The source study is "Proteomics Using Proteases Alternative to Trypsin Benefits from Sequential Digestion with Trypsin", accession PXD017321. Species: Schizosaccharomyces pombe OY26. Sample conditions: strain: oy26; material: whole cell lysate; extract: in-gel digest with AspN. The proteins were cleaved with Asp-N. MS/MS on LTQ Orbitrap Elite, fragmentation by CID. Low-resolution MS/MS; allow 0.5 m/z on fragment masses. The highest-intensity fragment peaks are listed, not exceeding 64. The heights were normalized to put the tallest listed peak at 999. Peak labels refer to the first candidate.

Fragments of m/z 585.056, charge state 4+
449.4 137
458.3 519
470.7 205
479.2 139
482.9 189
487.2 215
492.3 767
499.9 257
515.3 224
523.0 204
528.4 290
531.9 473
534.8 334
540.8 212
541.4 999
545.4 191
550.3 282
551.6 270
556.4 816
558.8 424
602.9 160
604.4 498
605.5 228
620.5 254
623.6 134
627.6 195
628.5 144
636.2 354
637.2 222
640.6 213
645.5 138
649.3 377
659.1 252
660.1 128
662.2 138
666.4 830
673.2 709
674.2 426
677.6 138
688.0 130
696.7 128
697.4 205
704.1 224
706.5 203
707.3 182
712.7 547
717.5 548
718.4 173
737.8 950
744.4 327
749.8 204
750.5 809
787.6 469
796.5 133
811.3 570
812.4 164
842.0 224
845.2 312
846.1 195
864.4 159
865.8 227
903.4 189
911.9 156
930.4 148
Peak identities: 604.4 (y6), 717.5 (y7), 864.4 (y8), 796.5 (y14++), 845.2 (y15++), 479.2 (b4), 550.3 (b5), 649.3 (b6), 482.9 (b9++), 673.2 (b12++), 737.8 (b13++), 492.3 (b13+++), 811.3 (b14++), 712.7 (b19+++), 605.5 (y6 isotope), 718.4 (y7 isotope)
Proposed sequence: DLLHAVPSMRSHEFIAKSDLA
How sure: near certain
Other contenders: none
Mods: none; Chemical formula: C103H165N29O31S; Backbone bonds with an ion: 10 of 20; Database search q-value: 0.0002; Source protein: Sulfide:quinone oxidoreductase, mitochondrial (hmt2, O94284); Protein's organism: Schizosaccharomyces pombe; Precursor neutral mass: 2336.195 Da